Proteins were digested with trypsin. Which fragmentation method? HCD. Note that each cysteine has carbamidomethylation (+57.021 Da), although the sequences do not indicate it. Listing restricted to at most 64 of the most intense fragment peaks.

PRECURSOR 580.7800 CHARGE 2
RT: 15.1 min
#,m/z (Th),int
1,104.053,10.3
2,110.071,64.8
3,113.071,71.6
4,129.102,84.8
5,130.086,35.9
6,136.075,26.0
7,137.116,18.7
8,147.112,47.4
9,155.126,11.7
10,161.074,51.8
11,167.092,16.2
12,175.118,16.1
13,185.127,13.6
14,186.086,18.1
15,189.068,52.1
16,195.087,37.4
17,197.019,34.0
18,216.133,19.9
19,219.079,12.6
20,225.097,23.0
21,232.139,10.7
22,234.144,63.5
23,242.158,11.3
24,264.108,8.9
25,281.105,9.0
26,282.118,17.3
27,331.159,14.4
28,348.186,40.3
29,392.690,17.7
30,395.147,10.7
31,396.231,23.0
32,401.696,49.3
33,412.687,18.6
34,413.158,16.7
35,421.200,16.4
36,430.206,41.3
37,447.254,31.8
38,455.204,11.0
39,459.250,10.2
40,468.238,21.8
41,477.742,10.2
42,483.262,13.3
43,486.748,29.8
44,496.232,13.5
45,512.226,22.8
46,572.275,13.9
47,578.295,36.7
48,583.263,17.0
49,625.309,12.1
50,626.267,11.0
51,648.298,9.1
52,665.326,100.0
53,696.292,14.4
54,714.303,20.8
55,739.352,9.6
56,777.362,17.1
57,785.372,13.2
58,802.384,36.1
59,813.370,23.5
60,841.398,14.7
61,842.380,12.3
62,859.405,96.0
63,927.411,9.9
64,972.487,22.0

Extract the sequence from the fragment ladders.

Taking the precursor at m/z 580.7800 with its charge of 2+, we get a neutral mass of 1159.545 Da.

y ions read from the C-terminal end; the starting point is water plus a proton (19.018):
y1 147.112: +128.094 = K
y2 234.144: +87.032 = S
y3 348.186: +114.042 = N
y4 447.254: +99.068 = V
y5 578.295: +131.041 = M
y6 665.326: +87.031 = S
y7 802.384: +137.058 = H
y8 859.405: +57.021 = G
y9 972.487: +113.082 = L/I
Remainder from the last y ion to MH+: 188.07 = perhaps G + M, or S + T (order unknown)

The b series is read from the N-terminus and starts from a proton (1.007):
b2 189.068: +188.061 = perhaps G + M, or S + T (order unknown)
b(n) 496.232: +307.164 = a gap, left open
b(n) 583.263: +87.031 = S
b(n) 714.303: +131.040 = M
b(n) 813.370: +99.067 = V
b(n) 927.411: +114.041 = N
Last b ion to MH+ minus water: 215.13 = perhaps K + S (order unknown)

Putting the steps together: {188.061}LGHSMVNSK. This is not a full sequence. Read L as L or I.

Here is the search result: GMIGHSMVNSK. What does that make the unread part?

188.061 Da is GM, whose residues add up to 188.062.
The peptide's calculated mass is 1159.548 Da.

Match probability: 99%
Annotated peaks: y6 = 665.33, y8 = 859.41, y1-18 = 129.10, imm H = 110.07, y2 = 234.14, b2 = 189.07, a2 = 161.07, y7^2+ = 401.70, y1 = 147.11, y8^2+ = 430.21, y3 = 348.19, internal-GH = 195.09, y5 = 578.30, y7 = 802.38, y1-17 = 130.09, y4 = 447.25, y9^2+ = 486.75, b8 = 813.37, internal-HS = 225.10, y9 = 972.49, a5 = 468.24, b7 = 714.30, y2-18 = 216.13, y7-18^2+ = 392.69, internal-GHS = 282.12, b6 = 583.26, internal-GHSM = 413.16, y8-18^2+ = 421.20, internal-GH-28 = 167.09, y8-18 = 841.40, y3-17 = 331.16, b7-18 = 696.29, b5 = 496.23, a8 = 785.37, internal-SM = 219.08, y8-17 = 842.38, b9-18^2+ = 455.20, imm M = 104.05, y9-18^2+ = 477.74, b9 = 927.41, y6-17 = 648.30, internal-GHS-18 = 264.11